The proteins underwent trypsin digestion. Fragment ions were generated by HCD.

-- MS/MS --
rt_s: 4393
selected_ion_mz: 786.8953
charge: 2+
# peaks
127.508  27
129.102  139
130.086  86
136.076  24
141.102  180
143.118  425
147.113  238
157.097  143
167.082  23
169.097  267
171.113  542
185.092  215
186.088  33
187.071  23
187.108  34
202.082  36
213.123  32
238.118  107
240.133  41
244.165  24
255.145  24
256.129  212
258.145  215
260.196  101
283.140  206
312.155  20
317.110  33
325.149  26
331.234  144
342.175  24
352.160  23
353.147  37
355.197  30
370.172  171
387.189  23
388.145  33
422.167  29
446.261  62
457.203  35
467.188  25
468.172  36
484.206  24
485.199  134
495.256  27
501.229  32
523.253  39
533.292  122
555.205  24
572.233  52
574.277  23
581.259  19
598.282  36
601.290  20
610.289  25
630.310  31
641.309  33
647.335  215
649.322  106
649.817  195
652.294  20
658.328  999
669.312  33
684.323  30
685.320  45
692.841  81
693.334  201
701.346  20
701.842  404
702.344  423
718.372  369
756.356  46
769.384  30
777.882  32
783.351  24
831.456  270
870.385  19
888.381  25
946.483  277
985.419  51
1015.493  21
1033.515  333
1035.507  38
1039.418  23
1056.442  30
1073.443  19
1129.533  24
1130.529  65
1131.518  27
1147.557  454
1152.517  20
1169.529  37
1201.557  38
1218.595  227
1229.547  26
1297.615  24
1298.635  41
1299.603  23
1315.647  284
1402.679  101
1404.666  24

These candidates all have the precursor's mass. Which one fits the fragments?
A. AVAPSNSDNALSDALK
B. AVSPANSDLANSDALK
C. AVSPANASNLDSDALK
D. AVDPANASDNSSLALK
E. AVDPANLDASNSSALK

B, i.e. AVSPANSDLANSDALK. Match counts for b and y ions: 13 for A, 20 for B, 16 for C, 6 for D and 6 for E.

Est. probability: 0.99
Annotation: y1-H2O 129.102, y1-NH3 130.086, int. PA-CO 141.102, a2 143.118, y1 147.113, int. SP-CO 157.097, int. SP-H2O 167.082, int. PA 169.097, b2 171.113, int. SP 185.092, int. AN 186.088, int. DA 187.071, int. VS 187.108, int. NS 202.082, int. SPA-H2O 238.118, b3-H2O 240.133, int. SPA 256.129, b3 258.145, y2 260.196, int. PAN 283.140, int. NSD 317.110, y3 331.234, b4 355.197, int. SPAN 370.172, int. SDLA 387.189, int. ANSD 388.145, y4 446.261, int. PANSD 485.199, b6-NH3 523.253, y5 533.292, y11 2+ 574.277, int. PANSDL 598.282, y12-NH3 2+ 601.290, b7-NH3 610.289, y6-NH3 630.310, y6 647.335, y13-H2O 2+ 649.322, y13-NH3 2+ 649.817, y13 2+ 658.328, y14-H2O 2+ 692.841, y14-NH3 2+ 693.334, y7-NH3 701.346, y14 2+ 701.842, y14 2+ 13C 702.344, y7 718.372, y8 831.456, y9 946.483, y10 1033.515, y11-NH3 1130.529, y11 1147.557, y12-NH3 1201.557, y12 1218.595, y13 1315.647, y14 1402.679